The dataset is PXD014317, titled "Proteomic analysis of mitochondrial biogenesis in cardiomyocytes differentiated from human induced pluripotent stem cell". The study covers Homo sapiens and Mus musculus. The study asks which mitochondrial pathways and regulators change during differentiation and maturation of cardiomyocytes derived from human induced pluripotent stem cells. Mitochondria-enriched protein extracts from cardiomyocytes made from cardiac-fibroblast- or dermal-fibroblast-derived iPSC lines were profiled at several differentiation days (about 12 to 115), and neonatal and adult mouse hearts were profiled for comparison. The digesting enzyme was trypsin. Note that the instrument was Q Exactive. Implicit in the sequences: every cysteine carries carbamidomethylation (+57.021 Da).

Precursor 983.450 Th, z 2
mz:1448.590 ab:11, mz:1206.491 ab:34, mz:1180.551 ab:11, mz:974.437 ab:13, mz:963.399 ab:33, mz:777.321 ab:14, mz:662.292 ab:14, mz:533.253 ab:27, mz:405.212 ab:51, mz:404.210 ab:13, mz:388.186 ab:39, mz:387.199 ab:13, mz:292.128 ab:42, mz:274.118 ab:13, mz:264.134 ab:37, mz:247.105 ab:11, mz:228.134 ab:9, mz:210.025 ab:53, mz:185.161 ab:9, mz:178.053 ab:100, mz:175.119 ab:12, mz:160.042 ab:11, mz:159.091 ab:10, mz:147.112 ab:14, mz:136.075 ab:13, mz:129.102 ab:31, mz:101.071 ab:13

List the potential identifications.
#1 QYLLNQGWWDEEQEK - 99%

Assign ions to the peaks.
{"a1": 101.071, "y1-18": 129.102, "Y immonium": 136.075, "y1": 147.112, "W immonium": 159.091, "LN internal": 228.134, "a2": 264.134, "b2-18": 274.118, "b2": 292.128, "b3-18": 387.199, "b3-17": 388.186, "y3": 404.210, "b3": 405.212, "y4": 533.253, "y5": 662.292, "y6": 777.321, "y7": 963.399, "parent-18(2+)": 974.437, "y9": 1206.491, "y11": 1448.590}

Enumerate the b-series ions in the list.
b2 and b3.

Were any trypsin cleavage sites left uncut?
Missed cleavages: none.